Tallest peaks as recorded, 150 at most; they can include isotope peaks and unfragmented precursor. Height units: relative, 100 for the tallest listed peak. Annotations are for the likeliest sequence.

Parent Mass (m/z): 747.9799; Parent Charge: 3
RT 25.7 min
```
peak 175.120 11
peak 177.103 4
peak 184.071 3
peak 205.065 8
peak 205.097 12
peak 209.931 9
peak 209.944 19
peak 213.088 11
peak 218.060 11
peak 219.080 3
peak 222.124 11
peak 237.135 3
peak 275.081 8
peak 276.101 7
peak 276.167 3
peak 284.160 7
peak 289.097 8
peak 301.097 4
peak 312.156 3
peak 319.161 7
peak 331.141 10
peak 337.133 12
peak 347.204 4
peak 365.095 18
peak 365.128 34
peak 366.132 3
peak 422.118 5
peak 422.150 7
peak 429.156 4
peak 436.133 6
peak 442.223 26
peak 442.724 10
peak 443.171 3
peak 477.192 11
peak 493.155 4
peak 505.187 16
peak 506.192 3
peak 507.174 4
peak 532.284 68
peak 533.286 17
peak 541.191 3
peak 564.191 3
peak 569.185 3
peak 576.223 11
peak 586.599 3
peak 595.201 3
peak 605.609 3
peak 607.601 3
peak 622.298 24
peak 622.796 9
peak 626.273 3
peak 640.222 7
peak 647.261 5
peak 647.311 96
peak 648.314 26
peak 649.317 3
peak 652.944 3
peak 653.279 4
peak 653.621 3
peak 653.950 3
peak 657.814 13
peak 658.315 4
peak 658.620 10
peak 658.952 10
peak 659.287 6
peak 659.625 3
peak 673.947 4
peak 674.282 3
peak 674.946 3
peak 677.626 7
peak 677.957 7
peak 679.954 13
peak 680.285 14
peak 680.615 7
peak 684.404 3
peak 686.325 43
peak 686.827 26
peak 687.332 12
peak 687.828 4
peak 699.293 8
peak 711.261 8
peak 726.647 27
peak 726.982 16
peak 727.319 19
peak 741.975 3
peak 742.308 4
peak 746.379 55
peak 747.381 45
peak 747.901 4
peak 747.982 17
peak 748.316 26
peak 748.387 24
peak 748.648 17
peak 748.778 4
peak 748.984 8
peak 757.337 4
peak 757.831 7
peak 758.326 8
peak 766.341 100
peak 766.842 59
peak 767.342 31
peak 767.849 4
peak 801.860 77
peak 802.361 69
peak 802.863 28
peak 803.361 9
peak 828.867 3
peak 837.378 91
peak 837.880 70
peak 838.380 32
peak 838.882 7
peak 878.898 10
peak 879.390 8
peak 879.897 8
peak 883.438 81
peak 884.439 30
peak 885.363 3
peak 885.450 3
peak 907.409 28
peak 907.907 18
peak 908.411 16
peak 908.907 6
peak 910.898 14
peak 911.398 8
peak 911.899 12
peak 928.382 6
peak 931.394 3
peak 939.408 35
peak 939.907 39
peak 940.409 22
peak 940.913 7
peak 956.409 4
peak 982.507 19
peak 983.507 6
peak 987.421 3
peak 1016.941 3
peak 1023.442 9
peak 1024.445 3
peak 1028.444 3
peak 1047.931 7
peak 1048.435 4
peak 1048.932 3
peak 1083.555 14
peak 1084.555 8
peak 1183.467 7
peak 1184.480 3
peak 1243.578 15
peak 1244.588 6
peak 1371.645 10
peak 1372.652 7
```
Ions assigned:
175.120  y1 +R
276.167  y2 +T
347.204  y3 +A
532.284  y5 +GQ
647.311  y6 +N(+0.98)
746.379  y7 +V
883.438  y8 +H
442.223  y8++
982.507  y9 +V
1083.555  y10 +T
1243.578  y11 +C(+57.02)
622.298  y11++
657.814  y12++ +A
1371.645  y13 +G
686.325  y13++
766.341  y14++ +C(+57.02)
801.860  y15++ +A
837.378  y16++ +A
910.898  y17++ +M(+15.99)
939.408  y18++ +G
679.954  y19+++ +C(+57.02)
1047.931  y20++ +G
205.097  b2 +FG
365.128  b3 +C(+57.02)
422.150  b4 +G
569.185  b5 +M(+15.99)
640.222  b6 +A
711.261  b7 +A
757.337  y14-H2O++
757.831  y14-NH3++
828.867  y16-NH3++
878.898  y17-CH4SO++
907.409  y18-CH4SO++
505.187  b5-CH4SO
576.223  b6-CH4SO
647.261  b7-CH4SO
177.103  a2
337.133  a3
541.191  a5
726.647  precursor-CH4SO+++
741.975  precursor-H2O+++
747.982  precursor+++
205.065  GM(+15.99) internal
218.060  GC(+57.02) internal
219.080  M(+15.99)A internal
237.135  VH internal
275.081  GC(+57.02)G internal
276.101  GM(+15.99)A internal
289.097  AC(+57.02)G internal
365.095  C(+57.02)GM(+15.99) internal
422.118  GC(+57.02)GM(+15.99) internal
436.133  C(+57.02)GM(+15.99)A internal
366.132  b3 M+1
442.724  y8++ M+1
506.192  b5-CH4SO M+1
533.286  y5 M+1
622.796  y11++ M+1
648.314  y6 M+1
649.317  y6 M+2
658.315  y12++ M+1
680.285  y19+++ M+1
680.615  y19+++ M+2
686.827  y13++ M+1
687.332  y13++ M+2
687.828  y13++ M+3
726.982  precursor-CH4SO+++ M+1
727.319  precursor-CH4SO+++ M+2
742.308  precursor-H2O+++ M+1
747.381  y7 M+1
748.316  precursor+++ M+1
748.648  precursor+++ M+2
748.984  precursor+++ M+3
758.326  y14-NH3++ M+1
766.842  y14++ M+1
767.342  y14++ M+2
767.849  y14++ M+3
802.361  y15++ M+1
802.863  y15++ M+2
803.361  y15++ M+3
837.880  y16++ M+1
838.380  y16++ M+2
838.882  y16++ M+3
884.439  y8 M+1
885.450  y8 M+2
907.907  y18-CH4SO++ M+1
908.411  y18-CH4SO++ M+2
908.907  y18-CH4SO++ M+3
911.398  y17++ M+1
911.899  y17++ M+2
939.907  y18++ M+1
940.409  y18++ M+2
940.913  y18++ M+3
983.507  y9 M+1
1048.435  y20++ M+1
1048.932  y20++ M+2
1084.555  y10 M+1
1244.588  y11 M+1
1372.652  y13 M+1
Peptide matches:
#1 FGC(+57.02)GM(+15.99)AAC(+57.02)GAC(+57.02)TVHVN(+0.98)GQATR, 0.99
Elemental formula: C88H140N30O31S4; Mass error: -0.2 ppm; Matched intensity: 86%; Cleavages seen: 19 of 20; Neutral mass: 2240.918 Da; Order not fixed by the main ion series: G17-Q18

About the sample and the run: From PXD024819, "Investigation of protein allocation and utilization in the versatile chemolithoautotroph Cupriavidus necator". The sample derives from Cupriavidus necator H16. Sample conditions: strain: H16 (DSM 428); genome: GCA_000009285.2; material: whole cells; setting: chemostat steady state; medium: minimal medium, ammonium limitation (fructose carbon source); dilution rate: 0.25 per hour. Protein cleavage by trypsin. Data were collected with HCD fragmentation on Q Exactive HF.